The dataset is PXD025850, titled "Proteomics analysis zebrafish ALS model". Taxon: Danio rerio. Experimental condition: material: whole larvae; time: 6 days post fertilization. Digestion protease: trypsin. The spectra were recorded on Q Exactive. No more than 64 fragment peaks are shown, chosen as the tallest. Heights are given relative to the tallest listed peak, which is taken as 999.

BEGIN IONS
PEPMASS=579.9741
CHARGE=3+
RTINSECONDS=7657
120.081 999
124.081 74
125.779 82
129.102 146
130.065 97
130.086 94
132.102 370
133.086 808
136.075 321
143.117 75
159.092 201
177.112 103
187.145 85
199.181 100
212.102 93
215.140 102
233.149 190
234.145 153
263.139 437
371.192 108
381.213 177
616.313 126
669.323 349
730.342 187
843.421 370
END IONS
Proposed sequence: NPELQSLLLDSFFSK
Confidence: 90%
Modified residues: none | Elemental formula: C80H124N18O25 | Monoisotopic mass: 1736.8985 Da | Cleavages seen: 6 of 14 | Protein match: 6-phosphogluconate dehydrogenase, decarboxylating (pgd, F1Q883) | Residues: 411-425 | Order not fixed by the main ion series: N1-P2, E3-S6, D10-F12, S14-K15
Marked peaks: 120.081 (immonium F), 129.102 (y1-H2O), 130.086 (y1-NH3), 212.102 (b2), 234.145 (y2), 371.192 (int. ELQ), 381.213 (y3), 669.323 (b6), 730.342 (y6), 843.421 (y7)